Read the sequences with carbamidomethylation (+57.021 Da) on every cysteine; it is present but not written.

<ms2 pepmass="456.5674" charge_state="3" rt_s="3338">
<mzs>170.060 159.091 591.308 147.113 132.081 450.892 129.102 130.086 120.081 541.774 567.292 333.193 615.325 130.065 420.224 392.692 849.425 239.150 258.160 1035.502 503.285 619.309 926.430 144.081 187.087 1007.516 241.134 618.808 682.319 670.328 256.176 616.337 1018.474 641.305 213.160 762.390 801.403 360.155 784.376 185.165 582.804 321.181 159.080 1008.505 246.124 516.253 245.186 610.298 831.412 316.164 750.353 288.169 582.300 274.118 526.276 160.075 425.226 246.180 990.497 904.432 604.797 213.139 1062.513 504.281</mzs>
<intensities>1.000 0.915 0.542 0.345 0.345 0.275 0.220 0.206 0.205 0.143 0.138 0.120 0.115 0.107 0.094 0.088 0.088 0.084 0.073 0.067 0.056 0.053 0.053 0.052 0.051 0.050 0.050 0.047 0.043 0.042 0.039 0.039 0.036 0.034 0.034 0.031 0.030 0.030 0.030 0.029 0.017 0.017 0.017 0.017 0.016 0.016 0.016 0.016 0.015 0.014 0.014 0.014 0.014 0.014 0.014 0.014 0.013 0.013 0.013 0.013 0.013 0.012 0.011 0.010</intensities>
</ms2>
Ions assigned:
159.09	immonium W
591.31	y9 2+
147.11	y1
450.89	parent-NH3 3+
129.10	y1-H2O
130.09	y1-NH3
120.08	immonium F
541.77	y8 2+
567.29	y4
333.19	y2
420.22	y3
392.69	b6-NH3 2+
258.16	a2
1035.50	b8
682.32	y5
256.18	int. VR
1018.47	b8-NH3
801.40	b6
360.16	int. PFD
784.38	b6-NH3
582.80	y9-H2O 2+ isotope
246.12	int. SW-CO
516.25	int. RPFD
316.16	y2-NH3
582.30	y9-H2O 2+
274.12	int. SW
425.23	b3-NH3
Top candidate: WVRPFDFSWK
Assignment confidence: 99%
Mods: none | Calculated mass: 1366.6822 Da | Explained intensity: 59% | Backbone bonds with an ion: 7 of 9 | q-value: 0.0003 | Neutral mass: 1366.680 Da

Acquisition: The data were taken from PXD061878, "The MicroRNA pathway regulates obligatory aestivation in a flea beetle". This one is from Psylliodes chrysocephalus. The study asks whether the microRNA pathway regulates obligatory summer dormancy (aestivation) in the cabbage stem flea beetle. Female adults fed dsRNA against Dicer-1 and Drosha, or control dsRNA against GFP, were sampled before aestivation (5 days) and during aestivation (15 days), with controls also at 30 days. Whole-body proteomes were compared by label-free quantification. Proteins were subjected to digestion with trypsin. The measurements used Q Exactive as the mass spectrometer and HCD for fragmentation.